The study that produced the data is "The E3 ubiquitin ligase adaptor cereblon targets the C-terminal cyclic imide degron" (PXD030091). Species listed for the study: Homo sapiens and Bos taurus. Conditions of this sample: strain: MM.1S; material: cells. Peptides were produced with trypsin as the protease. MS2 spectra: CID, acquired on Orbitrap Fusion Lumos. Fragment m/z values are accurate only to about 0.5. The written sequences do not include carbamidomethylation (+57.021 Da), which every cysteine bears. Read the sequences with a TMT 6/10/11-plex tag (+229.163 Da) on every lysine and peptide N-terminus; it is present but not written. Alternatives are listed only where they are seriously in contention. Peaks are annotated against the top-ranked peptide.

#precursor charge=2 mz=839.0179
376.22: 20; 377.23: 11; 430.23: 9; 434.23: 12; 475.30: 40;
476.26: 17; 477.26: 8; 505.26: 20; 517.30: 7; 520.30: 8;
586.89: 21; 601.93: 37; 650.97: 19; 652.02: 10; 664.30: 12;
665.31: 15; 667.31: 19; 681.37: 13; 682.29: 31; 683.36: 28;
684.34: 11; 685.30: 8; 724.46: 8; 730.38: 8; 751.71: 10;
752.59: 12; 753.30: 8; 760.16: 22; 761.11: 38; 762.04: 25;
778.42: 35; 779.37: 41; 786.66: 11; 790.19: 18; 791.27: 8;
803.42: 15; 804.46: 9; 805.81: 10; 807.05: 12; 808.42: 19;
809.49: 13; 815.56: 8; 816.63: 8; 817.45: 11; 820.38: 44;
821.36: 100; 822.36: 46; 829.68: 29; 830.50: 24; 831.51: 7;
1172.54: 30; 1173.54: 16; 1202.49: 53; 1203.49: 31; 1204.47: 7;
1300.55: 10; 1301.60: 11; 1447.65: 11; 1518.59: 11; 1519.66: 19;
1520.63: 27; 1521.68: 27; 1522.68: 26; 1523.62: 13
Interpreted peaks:
| m/z | ion |
|---|---|
| 376.22 | y1 |
| 475.30 | y2 |
| 1172.54 | y6 |
| 586.89 | y6²⁺ |
| 1300.55 | y8 |
| 650.97 | y8²⁺ |
| 434.23 | b2 |
| 505.26 | b3 |
| 730.38 | b5 |
| 1202.49 | b7 |
| 601.93 | b7²⁺ |
| 1301.60 | b8 |
| 476.26 | y2+i |
| 1173.54 | y6+i |
| 1203.49 | b7+i |
ID: FGAPQKDVK
Estimated confidence: firm, 99%
Elemental formula: C69[13C]12H132N15[15N]3O19; Precursor mass error: -1.0 ppm; Intensity explained: 27%; Backbone bonds with an ion: 6 of 8; From protein: Trifunctional enzyme subunit alpha, mitochondrial (HADHA, P40939)